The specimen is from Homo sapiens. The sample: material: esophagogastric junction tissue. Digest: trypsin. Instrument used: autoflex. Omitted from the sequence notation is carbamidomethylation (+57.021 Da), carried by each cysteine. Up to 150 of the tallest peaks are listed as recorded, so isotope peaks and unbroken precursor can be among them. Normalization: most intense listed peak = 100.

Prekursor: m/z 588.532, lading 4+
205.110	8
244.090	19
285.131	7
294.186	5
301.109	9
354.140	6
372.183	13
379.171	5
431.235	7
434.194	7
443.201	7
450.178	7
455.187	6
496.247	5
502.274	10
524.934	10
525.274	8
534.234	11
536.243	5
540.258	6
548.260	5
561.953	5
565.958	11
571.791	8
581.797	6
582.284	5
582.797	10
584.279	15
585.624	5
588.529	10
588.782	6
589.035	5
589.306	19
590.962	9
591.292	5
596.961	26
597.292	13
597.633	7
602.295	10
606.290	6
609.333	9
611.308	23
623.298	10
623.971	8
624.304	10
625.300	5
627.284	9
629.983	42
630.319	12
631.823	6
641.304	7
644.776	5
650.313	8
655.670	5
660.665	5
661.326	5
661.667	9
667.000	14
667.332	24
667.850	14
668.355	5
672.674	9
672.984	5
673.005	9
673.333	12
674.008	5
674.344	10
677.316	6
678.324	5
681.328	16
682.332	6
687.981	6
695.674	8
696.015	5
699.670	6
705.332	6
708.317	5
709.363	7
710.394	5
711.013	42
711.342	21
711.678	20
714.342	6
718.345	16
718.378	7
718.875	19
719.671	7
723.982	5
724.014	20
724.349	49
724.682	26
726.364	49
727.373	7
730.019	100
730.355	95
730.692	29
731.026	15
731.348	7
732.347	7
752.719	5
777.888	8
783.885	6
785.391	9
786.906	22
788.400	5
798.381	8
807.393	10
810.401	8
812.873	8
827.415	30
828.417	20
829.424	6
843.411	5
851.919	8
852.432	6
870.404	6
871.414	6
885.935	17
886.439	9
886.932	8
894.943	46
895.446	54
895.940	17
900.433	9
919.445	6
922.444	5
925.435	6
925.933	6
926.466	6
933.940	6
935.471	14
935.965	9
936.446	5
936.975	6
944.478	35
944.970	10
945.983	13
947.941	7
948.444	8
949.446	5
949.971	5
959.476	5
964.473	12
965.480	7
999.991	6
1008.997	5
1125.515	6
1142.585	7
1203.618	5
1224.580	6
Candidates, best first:
#1 YGN[Deamidated]QVSEHTLGTVHTHSAHFK (prob. 60%)
#2 YGNQ[Deamidated]VSEHTLGTVHTHSAHFK (prob. 20%)
#3 YGNQVSEHTLGTVHTHSAHFK as its M+1 isotope (prob. 20%)
From protein: Amine oxidase [copper-containing] 3 (AOC3, Q16853); Residues: 507-527; Observed mass: 2350.099 Da
What each peak is under the best match: 244.090: internal N[Deamidated]Q, 285.131: internal HF, 294.186: y2, 354.140: internal SEH, 431.235: y3, 443.201: internal SAHF, 450.178: b8-NH3++, 455.187: internal SEHT, 502.274: y4, 524.934: y14+++, 582.797: y10++, 584.279: prec-NH3++++, 588.529: prec++++, 588.782: prec++++ isotope, 589.035: prec++++ 2nd isotope, 596.961: y16+++, 597.292: y16+++ isotope, 602.295: y11-H2O++, 611.308: y11++, 629.983: y17+++, 630.319: y17+++ isotope, 667.850: y12++, 668.355: y12++ isotope, 672.674: y18+++, 673.005: y18+++ isotope, 709.363: y13-H2O++, 711.013: y19+++, 711.342: y19+++ isotope, 711.678: y19+++ 2nd isotope, 718.378: y13++, 726.364: y6, 727.373: y6 isotope, 730.019: y20+++, 730.355: y20+++ isotope, 730.692: y20+++ 2nd isotope, 731.026: y20+++ 3rd isotope, 777.888: y14-H2O++, 786.906: y14++, 810.401: y7-NH3, 827.415: y7, 828.417: y7 isotope, 829.424: y7 2nd isotope, 885.935: y16-H2O++, 886.439: y16-H2O++ isotope, 894.943: y16++, 895.446: y16++ isotope, 895.940: y16++ 2nd isotope, 925.435: b17++, 925.933: b17++ isotope, 935.471: y17-H2O++, 935.965: y17-H2O++ isotope, 944.478: y17++, 964.473: y8, 965.480: y8 isotope, 999.991: y18-NH3++, 1203.618: y11-H2O